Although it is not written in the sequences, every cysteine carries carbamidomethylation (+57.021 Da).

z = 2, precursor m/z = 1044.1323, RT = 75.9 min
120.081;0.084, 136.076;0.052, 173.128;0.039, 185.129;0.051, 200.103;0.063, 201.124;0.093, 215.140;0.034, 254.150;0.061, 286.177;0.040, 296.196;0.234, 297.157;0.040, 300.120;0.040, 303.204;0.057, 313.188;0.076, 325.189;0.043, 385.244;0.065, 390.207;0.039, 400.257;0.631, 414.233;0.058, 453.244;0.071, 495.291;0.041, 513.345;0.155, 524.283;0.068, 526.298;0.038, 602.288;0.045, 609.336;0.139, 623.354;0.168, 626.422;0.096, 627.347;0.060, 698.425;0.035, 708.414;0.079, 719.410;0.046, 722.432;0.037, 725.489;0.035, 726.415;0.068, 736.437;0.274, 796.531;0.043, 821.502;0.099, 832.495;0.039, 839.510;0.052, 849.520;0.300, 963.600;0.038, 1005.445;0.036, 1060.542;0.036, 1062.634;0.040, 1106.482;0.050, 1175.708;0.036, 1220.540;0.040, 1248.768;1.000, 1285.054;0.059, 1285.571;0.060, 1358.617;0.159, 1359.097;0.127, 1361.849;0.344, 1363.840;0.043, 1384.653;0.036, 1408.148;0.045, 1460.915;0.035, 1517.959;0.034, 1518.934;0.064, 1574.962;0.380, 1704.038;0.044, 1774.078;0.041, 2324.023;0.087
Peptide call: VTIAQGGVLPNIQAVLLPK[Formyl]K (85%)
Modified residues: formylation on K19
Elemental formula: C96H167N25O26
Theoretical neutral mass: 2086.2514 Da
Intensity explained: 69%
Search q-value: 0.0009
Measured neutral mass: 2086.250 Da
Ions assigned:
a2 173.13
internal IA 185.13
internal AQ 200.10
b2 201.12
internal TI 215.14
internal PK[Formyl] 254.15
y2-NH3 286.18
b3-H2O 296.20
y2 303.20
internal IAQ 313.19
internal LPN 325.19
b4 385.24
y3 400.26
internal TIAQ 414.23
internal PNIQ 453.24
b5-H2O 495.29
y4 513.35
internal PNIQA 524.28
b7-H2O 609.34
internal PNIQAV 623.35
y5 626.42
b7 627.35
a8 698.43
b8-H2O 708.41
y6 725.49
b8 726.42
y7 796.53
b9-H2O 821.50
b9 839.51
y11 1248.77
y12 1361.85
y13 1460.92
y14 1517.96
y15 1574.96
y17 1774.08

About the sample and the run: The sample material stems from Homo sapiens. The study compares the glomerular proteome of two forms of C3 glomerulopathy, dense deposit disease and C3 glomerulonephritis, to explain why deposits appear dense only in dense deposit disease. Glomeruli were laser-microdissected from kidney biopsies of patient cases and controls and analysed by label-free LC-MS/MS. Recorded for this sample: material: laser-microdissected glomeruli (FFPE kidney biopsy). Digest: trypsin.